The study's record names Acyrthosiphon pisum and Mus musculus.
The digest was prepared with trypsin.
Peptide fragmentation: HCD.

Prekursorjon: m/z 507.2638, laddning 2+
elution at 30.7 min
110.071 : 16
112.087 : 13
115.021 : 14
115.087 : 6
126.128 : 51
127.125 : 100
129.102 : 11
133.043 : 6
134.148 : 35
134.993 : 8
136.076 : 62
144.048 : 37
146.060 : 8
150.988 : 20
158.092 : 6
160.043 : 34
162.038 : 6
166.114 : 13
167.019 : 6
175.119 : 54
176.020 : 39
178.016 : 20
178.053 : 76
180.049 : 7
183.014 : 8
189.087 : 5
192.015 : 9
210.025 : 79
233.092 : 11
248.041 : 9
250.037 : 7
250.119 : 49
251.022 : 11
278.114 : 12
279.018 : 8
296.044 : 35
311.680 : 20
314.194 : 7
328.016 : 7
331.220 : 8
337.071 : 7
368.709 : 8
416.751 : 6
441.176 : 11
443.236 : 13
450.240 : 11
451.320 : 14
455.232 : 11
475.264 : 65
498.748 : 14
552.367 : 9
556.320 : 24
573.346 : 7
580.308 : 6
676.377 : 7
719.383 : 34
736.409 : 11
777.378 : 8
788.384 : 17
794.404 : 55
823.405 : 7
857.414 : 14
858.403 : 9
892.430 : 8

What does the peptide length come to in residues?
Residues: 7.

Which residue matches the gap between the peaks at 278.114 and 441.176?
With a residue mass of 163.063, tyrosine (Y) matches the gap of 163.062.

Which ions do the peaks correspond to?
{"y(1)": 175.119, "y(2)": 331.220, "y(4)": 573.346, "y(5)": 736.409, "y(5)(2+)": 368.709, "y(6)(2+)": 450.240, "b(2)": 278.114, "b(3)": 441.176, "y(1)-NH3": 158.092, "y(2)-NH3": 314.194, "y(3)-NH3": 443.236, "y(4)-NH3": 556.320, "y(5)-NH3": 719.383, "a(2)": 250.119, "precursor-NH3(2+)": 498.748, "imm. R-NH3": 112.087, "imm. Y": 136.076}

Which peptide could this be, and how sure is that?
1) NYYLERR | 0.98

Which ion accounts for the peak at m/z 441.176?
The peak at m/z 441.176 is the ion b(3), which here means the first 3 residues (NYY), charge 1+.

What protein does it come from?
Titin (Ttn, A2ASS6, Mus musculus), residues 32647 to 32653.